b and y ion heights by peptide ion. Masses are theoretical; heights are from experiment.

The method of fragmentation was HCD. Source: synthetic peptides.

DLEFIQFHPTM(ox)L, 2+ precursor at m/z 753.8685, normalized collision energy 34
132.102, 3 [y1]
229.118, 100 [b2]
279.137, 14 [y2]
358.161, 86 [b3]
380.185, 8 [y3]
477.238, 57 [y4]
505.229, 20 [b4]
614.297, 14 [y5]
618.313, 3 [b5]
761.365, 15 [y6]
889.424, 18 [y7]
893.440, 1 [b7]
1002.508, 23 [y8]
1149.576, 15 [y9]
1278.619, 6 [y10]

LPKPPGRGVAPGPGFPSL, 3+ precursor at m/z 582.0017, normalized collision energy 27
132.102, 5 [y1]
211.144, 5 [b2]
219.134, 7 [y2]
316.187, 75 [y3]
339.239, 13 [b3]
436.292, 1 [b4]
463.255, 2 [y4]
487.301, 4 [b10^2]
564.338, 12 [b12^2]
641.375, 47 [b14^2]
703.383, 1 [y15^2]
714.909, 100 [b15^2]
771.404, 2 [y8]
806.952, 6 [b17^2]
973.594, 4 [b10]
1281.743, 1 [b14]

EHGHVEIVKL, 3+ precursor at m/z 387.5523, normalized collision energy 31
132.102, 76 [y1]
231.098, 8 [b4^2]
260.197, 100 [y2]
267.109, 40 [b2]
280.632, 21 [b5^2]
324.130, 29 [b3]
345.154, 30 [b6^2]
359.265, 29 [y3]
401.696, 8 [b7^2]
447.774, 6 [y8^2]
461.189, 56 [b4]
472.349, 13 [y4]
560.258, 44 [b5]
601.392, 17 [y5]
689.300, 56 [b6]
700.460, 5 [y6]
802.384, 24 [b7]

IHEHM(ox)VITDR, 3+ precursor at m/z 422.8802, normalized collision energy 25
175.119, 27 [y1]
251.150, 27 [b2]
252.642, 4 [y4^2]
259.130, 15 [b4^2]
332.647, 65 [b5^2]
375.694, 13 [y6^2]
380.193, 10 [b3]
382.181, 48 [b6^2]
391.194, 81 [y3]
438.723, 6 [b7^2]
444.224, 6 [y7^2]
489.247, 10 [b8^2]
504.278, 100 [y4]
508.745, 42 [y8^2]
517.252, 31 [b4]
577.275, 87 [y9^2]
603.346, 62 [y5]
664.287, 12 [b5]
750.381, 12 [y6]
763.356, 12 [b6]

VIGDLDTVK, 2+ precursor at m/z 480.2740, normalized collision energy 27
147.113, 2 [y1]
213.160, 30 [b2]
246.181, 2 [y2]
270.181, 1 [b3]
347.229, 4 [y3]
430.740, 6 [y8^2]
462.256, 2 [y4]
575.340, 8 [y5]
690.367, 3 [y6]
747.388, 100 [y7]
860.472, 12 [y8]

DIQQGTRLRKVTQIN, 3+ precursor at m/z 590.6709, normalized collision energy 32
133.061, 54 [y1]
229.118, 19 [b2]
246.145, 14 [y2]
357.177, 4 [b3]
598.847, 3 [b10^2]
643.389, 5 [y11^2]
648.381, 3 [b11^2]
698.905, 14 [b12^2]
702.414, 2 [y6]
707.418, 18 [y12^2]
762.934, 100 [b13^2]
771.447, 23 [y13^2]
819.476, 24 [b14^2]

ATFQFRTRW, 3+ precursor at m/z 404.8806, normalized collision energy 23
173.092, 7 [b2]
383.211, 2 [y5^2]
447.241, 8 [y6^2]
520.775, 100 [y7^2]
571.299, 45 [y8^2]

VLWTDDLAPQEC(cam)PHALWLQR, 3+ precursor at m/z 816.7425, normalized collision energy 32
175.119, 5 [y1]
213.160, 13 [b2]
303.178, 3 [y2]
399.239, 4 [b3]
416.262, 6 [y3]
462.264, 2 [y7^2]
500.287, 3 [b4]
510.791, 3 [y8^2]
590.806, 3 [y9^2]
602.341, 10 [y4]
655.327, 3 [y10^2]
715.425, 8 [y5]
719.356, 3 [y11^2]
730.341, 1 [b6]
767.883, 100 [y12^2]
786.462, 8 [y6]
803.401, 28 [y13^2]
859.943, 6 [y14^2]
917.457, 5 [y15^2]
923.521, 3 [y7]
974.970, 10 [y16^2]
1016.983, 2 [b17^2]
1020.574, 21 [y8]
1025.494, 11 [y17^2]
1118.534, 5 [y18^2]
1180.604, 10 [y9]
1309.647, 5 [y10]
1437.706, 1 [y11]
1534.758, 11 [y12]

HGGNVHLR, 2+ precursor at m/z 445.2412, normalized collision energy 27
175.119, 16 [y1]
195.088, 27 [b2]
252.109, 2 [b3]
288.203, 5 [y2]
301.643, 4 [b6^2]
358.185, 2 [b7^2]
366.152, 3 [b4]
376.712, 13 [y7^2]
425.262, 8 [y3]
465.220, 6 [b5]
524.330, 4 [y4]
602.279, 4 [b6]
638.373, 5 [y5]
695.395, 30 [y6]
715.363, 7 [b7]
752.416, 100 [y7]

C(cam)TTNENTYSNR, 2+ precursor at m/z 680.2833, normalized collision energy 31
175.119, 10 [y1]
262.086, 48 [b2]
289.162, 12 [y2]
363.133, 12 [b3]
376.194, 39 [y3]
477.176, 6 [b4]
539.257, 35 [y4]
549.744, 2 [y9^2]
600.268, 2 [y10^2]
606.219, 11 [b5]
640.305, 34 [y5]
720.262, 3 [b6]
754.348, 66 [y6]
821.309, 1 [b7]
883.390, 44 [y7]
997.433, 62 [y8]
1098.481, 100 [y9]
1199.529, 9 [y10]

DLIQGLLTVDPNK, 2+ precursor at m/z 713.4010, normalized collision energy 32
147.113, 10 [y1]
229.118, 82 [b2]
261.156, 11 [y2]
342.202, 21 [b3]
358.208, 98 [y3]
473.235, 37 [y4]
527.282, 16 [b5]
542.803, 2 [y10^2]
572.304, 16 [y5]
599.346, 3 [y11^2]
640.366, 9 [b6]
673.352, 42 [y6]
786.436, 46 [y7]
899.520, 19 [y8]
956.541, 100 [y9]
1068.594, 3 [b10]
1084.600, 45 [y10]
1197.684, 8 [y11]

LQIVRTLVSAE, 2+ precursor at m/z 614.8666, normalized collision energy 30
148.060, 89 [y1]
219.098, 52 [y2]
242.150, 100 [b2]
306.130, 38 [y3]
355.234, 26 [b3]
356.229, 10 [b6^2]
405.198, 9 [y4]
412.771, 11 [b7^2]
462.305, 7 [b8^2]
505.821, 5 [b9^2]
610.404, 8 [b5]
711.451, 9 [b6]
775.431, 15 [y7]
824.535, 36 [b7]
874.499, 36 [y8]
923.604, 90 [b8]
987.583, 99 [y9]
1010.636, 34 [b9]
1081.673, 21 [b10]
1115.642, 6 [y10]

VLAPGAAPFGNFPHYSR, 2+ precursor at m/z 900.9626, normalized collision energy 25
175.119, 2 [y1]
213.160, 12 [b2]
262.151, 4 [y2]
284.197, 6 [b3]
425.214, 2 [y3]
438.271, 1 [b5]
509.308, 7 [b6]
580.345, 15 [b7]
611.294, 7 [y10^2]
646.812, 4 [y11^2]
659.326, 10 [y5]
759.368, 100 [y14^2]
794.886, 25 [y15^2]
806.394, 2 [y6]
977.459, 3 [y8]
1124.527, 1 [y9]
1142.599, 2 [b12]
1221.580, 37 [y10]
1292.617, 8 [y11]
1363.654, 1 [y12]
1420.676, 2 [y13]
1517.728, 8 [y14]
1588.766, 1 [y15]

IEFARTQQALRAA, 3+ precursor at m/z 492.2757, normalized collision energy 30
243.134, 12 [b2]
430.277, 2 [y4]
501.314, 3 [y5]
507.794, 2 [y9^2]
543.312, 10 [y10^2]
616.847, 100 [y11^2]
617.341, 60 [b5]
629.373, 2 [y6]
681.368, 54 [y12^2]